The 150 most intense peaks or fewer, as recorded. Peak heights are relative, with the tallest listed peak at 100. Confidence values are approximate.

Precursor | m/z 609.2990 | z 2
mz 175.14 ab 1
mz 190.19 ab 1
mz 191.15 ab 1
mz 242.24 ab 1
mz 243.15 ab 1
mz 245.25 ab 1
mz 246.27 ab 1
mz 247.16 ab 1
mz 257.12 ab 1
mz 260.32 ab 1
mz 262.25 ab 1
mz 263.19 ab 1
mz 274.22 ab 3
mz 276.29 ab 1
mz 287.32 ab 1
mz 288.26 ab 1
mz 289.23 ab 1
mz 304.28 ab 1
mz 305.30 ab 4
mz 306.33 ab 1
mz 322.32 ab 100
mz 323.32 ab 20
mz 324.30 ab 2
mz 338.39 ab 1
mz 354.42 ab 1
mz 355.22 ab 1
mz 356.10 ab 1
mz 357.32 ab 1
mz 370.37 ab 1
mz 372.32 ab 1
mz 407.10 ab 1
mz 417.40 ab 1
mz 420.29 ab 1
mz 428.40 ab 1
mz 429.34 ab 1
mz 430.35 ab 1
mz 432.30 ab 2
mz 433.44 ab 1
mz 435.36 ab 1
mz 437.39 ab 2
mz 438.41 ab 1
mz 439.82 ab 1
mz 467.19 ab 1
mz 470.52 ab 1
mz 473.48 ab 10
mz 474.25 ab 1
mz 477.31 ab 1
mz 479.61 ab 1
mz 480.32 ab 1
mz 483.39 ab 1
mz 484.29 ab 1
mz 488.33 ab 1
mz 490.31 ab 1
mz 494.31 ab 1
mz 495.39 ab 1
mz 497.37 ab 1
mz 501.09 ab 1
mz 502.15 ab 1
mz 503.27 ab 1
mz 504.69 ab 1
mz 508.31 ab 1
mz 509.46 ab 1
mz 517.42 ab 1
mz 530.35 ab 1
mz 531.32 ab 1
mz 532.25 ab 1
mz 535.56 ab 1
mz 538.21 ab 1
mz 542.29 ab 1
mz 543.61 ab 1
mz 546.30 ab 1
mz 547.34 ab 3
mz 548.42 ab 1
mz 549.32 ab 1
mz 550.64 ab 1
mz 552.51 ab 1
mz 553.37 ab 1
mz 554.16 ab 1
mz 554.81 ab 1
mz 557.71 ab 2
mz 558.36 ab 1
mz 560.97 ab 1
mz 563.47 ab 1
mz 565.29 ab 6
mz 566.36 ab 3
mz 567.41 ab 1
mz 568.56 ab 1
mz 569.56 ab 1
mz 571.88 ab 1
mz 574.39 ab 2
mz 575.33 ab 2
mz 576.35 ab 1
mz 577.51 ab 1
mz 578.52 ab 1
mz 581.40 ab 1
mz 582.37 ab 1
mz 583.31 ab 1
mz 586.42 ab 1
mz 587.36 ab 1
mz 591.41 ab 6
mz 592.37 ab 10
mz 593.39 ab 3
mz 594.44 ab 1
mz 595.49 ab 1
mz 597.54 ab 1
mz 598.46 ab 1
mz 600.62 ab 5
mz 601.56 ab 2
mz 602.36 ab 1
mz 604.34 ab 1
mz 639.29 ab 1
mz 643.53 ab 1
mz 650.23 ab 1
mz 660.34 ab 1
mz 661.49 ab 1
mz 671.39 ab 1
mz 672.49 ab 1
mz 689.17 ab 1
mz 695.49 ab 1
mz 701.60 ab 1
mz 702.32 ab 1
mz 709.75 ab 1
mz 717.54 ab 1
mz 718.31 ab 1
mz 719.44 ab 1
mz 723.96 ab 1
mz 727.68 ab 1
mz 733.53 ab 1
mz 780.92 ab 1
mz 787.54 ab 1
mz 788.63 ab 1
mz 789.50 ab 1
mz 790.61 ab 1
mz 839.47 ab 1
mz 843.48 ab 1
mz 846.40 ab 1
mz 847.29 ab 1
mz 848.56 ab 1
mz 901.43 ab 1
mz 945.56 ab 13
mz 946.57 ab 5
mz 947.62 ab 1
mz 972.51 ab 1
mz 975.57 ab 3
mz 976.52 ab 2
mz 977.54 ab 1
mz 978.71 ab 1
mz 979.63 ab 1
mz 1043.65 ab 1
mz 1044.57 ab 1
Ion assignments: 432.30 is y3; 547.34 is y4; 975.57 is y8; 600.62 is precursor-H2O++; 433.44 is y3 13C; 548.42 is y4 13C; 976.52 is y8 13C
Potential peptides:
  IEEGELDKER, probability 90%
Elemental formula: C50H84N14O21
Monoisotopic mass: 1216.5935 Da
Share of listed intensity explained: 6%
Bond coverage: 3 of 9
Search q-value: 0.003
Specificity: one end was not made by the enzyme
Order not fixed by the main ion series: I1-E2, E3-L6, K8-R10

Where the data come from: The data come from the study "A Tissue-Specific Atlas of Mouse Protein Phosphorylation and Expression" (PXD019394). Species of origin: Mus musculus. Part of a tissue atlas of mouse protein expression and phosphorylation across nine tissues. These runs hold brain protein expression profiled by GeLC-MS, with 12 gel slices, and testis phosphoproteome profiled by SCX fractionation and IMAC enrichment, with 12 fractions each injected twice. Experimental condition: run type: fraction series; material: brain; extract: whole proteome, in-gel tryptic digest; fraction: 8. Digestion protease: trypsin. Run on LTQ Orbitrap, fragmented with CID. Fragment tolerance: 0.5 m/z.